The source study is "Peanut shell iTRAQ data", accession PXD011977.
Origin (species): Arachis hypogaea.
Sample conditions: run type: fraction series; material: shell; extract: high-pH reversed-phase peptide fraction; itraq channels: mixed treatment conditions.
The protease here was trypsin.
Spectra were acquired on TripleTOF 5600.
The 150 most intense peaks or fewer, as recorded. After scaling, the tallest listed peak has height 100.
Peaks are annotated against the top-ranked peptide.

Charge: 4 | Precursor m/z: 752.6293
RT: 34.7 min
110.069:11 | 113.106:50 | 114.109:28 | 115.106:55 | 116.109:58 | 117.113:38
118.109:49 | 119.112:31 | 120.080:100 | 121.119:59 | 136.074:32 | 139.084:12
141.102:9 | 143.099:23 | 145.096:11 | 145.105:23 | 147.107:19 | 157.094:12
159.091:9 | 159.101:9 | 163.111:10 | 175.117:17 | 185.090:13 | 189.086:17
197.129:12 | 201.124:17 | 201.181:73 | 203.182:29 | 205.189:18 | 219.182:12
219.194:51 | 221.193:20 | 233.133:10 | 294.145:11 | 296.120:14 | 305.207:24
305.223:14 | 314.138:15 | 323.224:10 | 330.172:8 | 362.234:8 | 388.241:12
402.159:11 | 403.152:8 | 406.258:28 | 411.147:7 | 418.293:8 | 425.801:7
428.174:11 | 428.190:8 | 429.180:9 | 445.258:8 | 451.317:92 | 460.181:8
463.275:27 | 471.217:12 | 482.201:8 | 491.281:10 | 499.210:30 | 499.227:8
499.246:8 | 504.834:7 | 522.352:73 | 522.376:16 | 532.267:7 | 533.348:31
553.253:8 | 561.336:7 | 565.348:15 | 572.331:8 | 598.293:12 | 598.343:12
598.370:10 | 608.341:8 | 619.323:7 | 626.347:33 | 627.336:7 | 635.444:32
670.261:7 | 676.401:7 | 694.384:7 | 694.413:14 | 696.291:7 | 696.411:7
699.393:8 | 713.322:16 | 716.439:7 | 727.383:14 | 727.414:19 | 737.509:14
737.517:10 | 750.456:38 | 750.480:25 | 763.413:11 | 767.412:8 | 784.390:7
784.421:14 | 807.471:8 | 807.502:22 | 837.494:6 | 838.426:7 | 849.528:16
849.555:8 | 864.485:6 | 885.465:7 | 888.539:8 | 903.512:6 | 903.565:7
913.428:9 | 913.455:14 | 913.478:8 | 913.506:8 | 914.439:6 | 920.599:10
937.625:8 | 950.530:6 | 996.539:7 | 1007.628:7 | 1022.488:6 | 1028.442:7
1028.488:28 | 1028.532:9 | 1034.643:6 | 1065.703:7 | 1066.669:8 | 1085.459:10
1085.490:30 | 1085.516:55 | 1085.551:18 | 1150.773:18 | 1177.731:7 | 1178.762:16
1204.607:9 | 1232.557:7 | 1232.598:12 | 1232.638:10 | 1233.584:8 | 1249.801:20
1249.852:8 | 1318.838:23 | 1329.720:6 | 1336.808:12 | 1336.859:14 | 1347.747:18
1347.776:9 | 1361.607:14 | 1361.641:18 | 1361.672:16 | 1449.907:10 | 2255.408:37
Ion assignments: y1+ +K(itraq8) 451.317, y2+ +A 522.352, y3+ +L 635.444, y4+ +D 750.456, y5+ +V 849.528, y10+ 1347.747, y12++ +SV 767.412, b1+ +(itraq8)-T 406.258, b2+ +G 463.275, b3+ +Y 626.347, b4+ +T 727.383, b5+ +G 784.421, b6+ +E 913.455, b7+ +D 1028.488, b8+ +G 1085.516, b9+ +F 1232.598, b10+ +E 1361.607, y10-H2O+ 1329.720, b3-H2O+ 608.341, a3+ 598.343, a4+ 699.393, a6+ 885.465, internal-SENA 402.159, internal-PSEN 428.174, internal-PSENA 499.210, Y immonium 136.074, reporter ion 113.106, reporter ion 114.109, reporter ion 115.106, reporter ion 116.109, reporter ion 117.113, reporter ion 118.109, reporter ion 119.112, reporter ion 121.119
Likeliest peptide: (itraq8)-TGYTGEDGFEISVPSENAVDLAK(itraq8)
Posterior probability: 0.99
PTMs: an iTRAQ 8-plex tag on the N-terminus and an iTRAQ 8-plex tag on K23
Chemical formula: C118[13C]14H207N31[15N]2O46
Theoretical neutral mass: 3006.5283 Da
Cleavages seen: 17 of 22
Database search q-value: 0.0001
Observed mass: 3006.488 Da
Order not shown by the fragments: S12-V13, P14-A18